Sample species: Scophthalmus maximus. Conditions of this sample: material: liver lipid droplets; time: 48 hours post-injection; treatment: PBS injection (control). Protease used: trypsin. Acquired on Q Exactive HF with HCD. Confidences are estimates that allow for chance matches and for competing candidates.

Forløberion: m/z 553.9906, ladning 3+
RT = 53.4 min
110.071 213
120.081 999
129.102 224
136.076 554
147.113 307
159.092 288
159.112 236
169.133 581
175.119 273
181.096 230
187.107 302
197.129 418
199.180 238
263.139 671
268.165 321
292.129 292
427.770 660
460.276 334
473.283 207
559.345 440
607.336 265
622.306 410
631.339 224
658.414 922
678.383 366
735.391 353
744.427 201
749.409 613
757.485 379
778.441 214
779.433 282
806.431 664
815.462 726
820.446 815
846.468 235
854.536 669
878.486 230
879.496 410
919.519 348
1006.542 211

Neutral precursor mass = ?
The calculation (m/z − 1.00728) × 3 returns 1658.950 Da.

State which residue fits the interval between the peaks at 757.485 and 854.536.
They sit 97.051 apart, and that matches proline (P) (residue mass 97.053).

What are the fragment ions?
147.113 → y1
460.276 → y4
559.345 → y5
658.414 → y6
757.485 → y7
854.536 → y8
427.770 → y8++
622.306 → b5
735.391 → b6
806.431 → b7
129.102 → y1-H2O
778.441 → a7
268.165 → internal-APV
110.071 → H immonium
159.092 → W immonium

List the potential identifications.
- WVHQALAPVVVALEK [high, 99%]

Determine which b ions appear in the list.
b5, b6 and b7.

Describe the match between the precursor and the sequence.
From the calculated m/z, 553.9909, an error of -0.5 ppm follows.

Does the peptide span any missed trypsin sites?
Missed sites: 0.

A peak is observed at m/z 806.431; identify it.
The ion b7 gives the peak at m/z 806.431; it corresponds to the first 7 residues (WVHQALA), charge 1+.